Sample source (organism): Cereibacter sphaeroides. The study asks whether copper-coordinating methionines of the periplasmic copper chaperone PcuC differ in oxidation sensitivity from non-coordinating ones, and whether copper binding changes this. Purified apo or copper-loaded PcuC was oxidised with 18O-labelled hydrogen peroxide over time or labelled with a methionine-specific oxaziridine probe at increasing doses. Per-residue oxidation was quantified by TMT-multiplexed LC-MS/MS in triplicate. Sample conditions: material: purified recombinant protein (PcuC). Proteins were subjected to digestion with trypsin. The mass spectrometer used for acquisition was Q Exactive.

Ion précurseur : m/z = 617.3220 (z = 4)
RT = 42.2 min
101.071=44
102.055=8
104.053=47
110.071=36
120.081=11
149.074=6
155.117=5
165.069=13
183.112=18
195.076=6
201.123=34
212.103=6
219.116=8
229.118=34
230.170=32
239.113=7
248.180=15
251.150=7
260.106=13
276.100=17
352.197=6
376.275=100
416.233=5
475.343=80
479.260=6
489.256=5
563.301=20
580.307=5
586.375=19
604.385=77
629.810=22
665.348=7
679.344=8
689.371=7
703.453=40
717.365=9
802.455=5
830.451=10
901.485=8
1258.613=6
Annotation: 101.071 imm(Q) | 102.055 imm(E) | 104.053 imm(M) | 110.071 imm(H) | 201.123 a2 | 229.118 b2 | 230.170 whole tag | 239.113 HT internal | 251.150 LH internal | 260.106 QM internal | 276.100 M[Oxidation]Q internal | 352.197 LHT internal | 376.275 y1 | 475.343 y2 | 479.260 b4 | 489.256 LHTH internal | 580.307 b5 | 586.375 y3-H2O | 604.385 y3 | 629.810 b12++ | 679.344 b13++ | 689.371 a6 | 703.453 y4 | 717.365 b6 | 802.455 a7 | 830.451 b7 | 901.485 b8 | 1258.613 b12
Best candidate: VELHTHLAGQDGVM[Oxidation]QMVEVK[TMT6plex]
Reliability: 0.60
Lower-ranked matches: VELHTHLAGQDGVMQM[Oxidation]VEVK[TMT6plex] 0.35
Localization is not certain.
From protein: Copper chaperone PCu(A)C (RSP_2017, Q3J4W6); Location: 69-88; Measured neutral mass: 2465.259 Da